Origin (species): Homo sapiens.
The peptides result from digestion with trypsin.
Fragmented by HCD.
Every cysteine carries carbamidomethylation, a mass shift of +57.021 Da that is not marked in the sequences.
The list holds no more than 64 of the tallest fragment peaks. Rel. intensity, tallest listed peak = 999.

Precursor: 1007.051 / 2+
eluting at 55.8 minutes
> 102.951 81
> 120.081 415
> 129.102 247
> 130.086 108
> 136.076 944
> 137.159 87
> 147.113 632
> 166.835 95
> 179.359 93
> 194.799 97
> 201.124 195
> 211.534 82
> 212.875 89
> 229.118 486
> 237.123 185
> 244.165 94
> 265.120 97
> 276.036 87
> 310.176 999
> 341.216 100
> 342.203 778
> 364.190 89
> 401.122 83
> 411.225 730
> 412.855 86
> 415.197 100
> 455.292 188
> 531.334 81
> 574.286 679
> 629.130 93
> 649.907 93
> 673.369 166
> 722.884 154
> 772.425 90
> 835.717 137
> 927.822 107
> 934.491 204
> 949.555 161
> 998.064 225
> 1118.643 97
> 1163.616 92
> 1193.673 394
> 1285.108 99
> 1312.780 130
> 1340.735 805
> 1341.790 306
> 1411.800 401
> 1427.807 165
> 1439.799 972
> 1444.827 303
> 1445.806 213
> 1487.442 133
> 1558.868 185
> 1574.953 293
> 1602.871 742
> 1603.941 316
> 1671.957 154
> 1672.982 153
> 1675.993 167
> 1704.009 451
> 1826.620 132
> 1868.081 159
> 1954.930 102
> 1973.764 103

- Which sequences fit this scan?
  DLILNPRSVAGGFVYTYK, 0.90

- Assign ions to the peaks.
  147.113 y1 | 310.176 y2 | 411.225 y3 | 574.286 y4 | 722.884 y13²⁺ | 229.118 b2 | 342.203 b3 | 455.292 b4 | 1193.673 b12 | 1340.735 b13 | 1439.799 b14 | 1602.871 b15 | 129.102 y1-H2O | 130.086 y1-NH3 | 1118.643 b11-H2O | 201.124 a2 | 1411.800 a14 | 237.123 internal YT-CO | 265.120 internal YT | 341.216 internal ILN | 364.190 internal VYT | 120.081 imm F | 136.076 imm Y

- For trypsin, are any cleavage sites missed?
  Missed cleavage count: 1; located after R7.

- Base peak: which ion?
  Assignment for m/z 310.176: y2, i.e. the last 2 residues (YK), charge 1+.